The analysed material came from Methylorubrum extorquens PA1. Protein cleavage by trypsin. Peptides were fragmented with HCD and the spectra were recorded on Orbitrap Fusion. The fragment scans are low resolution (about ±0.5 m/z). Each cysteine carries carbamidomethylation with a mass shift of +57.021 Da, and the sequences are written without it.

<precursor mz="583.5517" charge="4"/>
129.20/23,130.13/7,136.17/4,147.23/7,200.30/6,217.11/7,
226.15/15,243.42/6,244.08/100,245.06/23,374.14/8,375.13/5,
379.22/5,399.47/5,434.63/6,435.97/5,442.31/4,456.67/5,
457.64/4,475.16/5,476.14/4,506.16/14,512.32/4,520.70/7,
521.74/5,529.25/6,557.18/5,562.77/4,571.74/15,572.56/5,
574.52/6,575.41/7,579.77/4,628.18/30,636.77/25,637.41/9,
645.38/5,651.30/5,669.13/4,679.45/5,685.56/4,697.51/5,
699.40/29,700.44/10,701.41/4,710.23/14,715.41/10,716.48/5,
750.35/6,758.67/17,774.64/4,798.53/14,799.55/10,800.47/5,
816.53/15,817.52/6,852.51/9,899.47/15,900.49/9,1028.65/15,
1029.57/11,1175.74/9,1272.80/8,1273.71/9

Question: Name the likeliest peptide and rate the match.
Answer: AKIESGETPFETVAADRGLDPK (99%)

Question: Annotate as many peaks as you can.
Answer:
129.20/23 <y1-H2O>,130.13/7 <unknown>,136.17/4 <unknown>,147.23/7 <y1>,200.30/6 <b2>,217.11/7 <unknown>,
226.15/15 <y2-H2O>,243.42/6 <unknown>,244.08/100 <y2>,245.06/23 <unknown>,374.14/8 <unknown>,375.13/5 <unknown>,
379.22/5 <unknown>,399.47/5 <unknown>,434.63/6 <unknown>,435.97/5 <unknown>,442.31/4 <b4>,456.67/5 <unknown>,
457.64/4 <unknown>,475.16/5 <unknown>,476.14/4 <unknown>,506.16/14 <y14³⁺>,512.32/4 <unknown>,520.70/7 <unknown>,
521.74/5 <unknown>,529.25/6 <unknown>,557.18/5 <unknown>,562.77/4 <unknown>,571.74/15 <y11²⁺>,572.56/5 <unknown>,
574.52/6 <unknown>,575.41/7 <unknown>,579.77/4 <unknown>,628.18/30 <unknown>,636.77/25 <y12²⁺ or b12-H2O²⁺>,637.41/9 <unknown>,
645.38/5 <unknown>,651.30/5 <unknown>,669.13/4 <unknown>,679.45/5 <unknown>,685.56/4 <y6>,697.51/5 <unknown>,
699.40/29 <unknown>,700.44/10 <unknown>,701.41/4 <unknown>,710.23/14 <y13²⁺>,715.41/10 <b7>,716.48/5 <b7 isotope>,
750.35/6 <unknown>,758.67/17 <y14²⁺>,774.64/4 <unknown>,798.53/14 <b8-H2O>,799.55/10 <unknown>,800.47/5 <unknown>,
816.53/15 <b8>,817.52/6 <b8 isotope>,852.51/9 <unknown>,899.47/15 <unknown>,900.49/9 <unknown>,1028.65/15 <unknown>,
1029.57/11 <unknown>,1175.74/9 <unknown>,1272.80/8 <unknown>,1273.71/9 <unknown>

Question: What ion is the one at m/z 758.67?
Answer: The ion at m/z 758.67 is y14²⁺, corresponding to the last 14 residues (PFETVAADRGLDPK), charge 2+.

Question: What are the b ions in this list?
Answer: b2, b4, b7 and b8.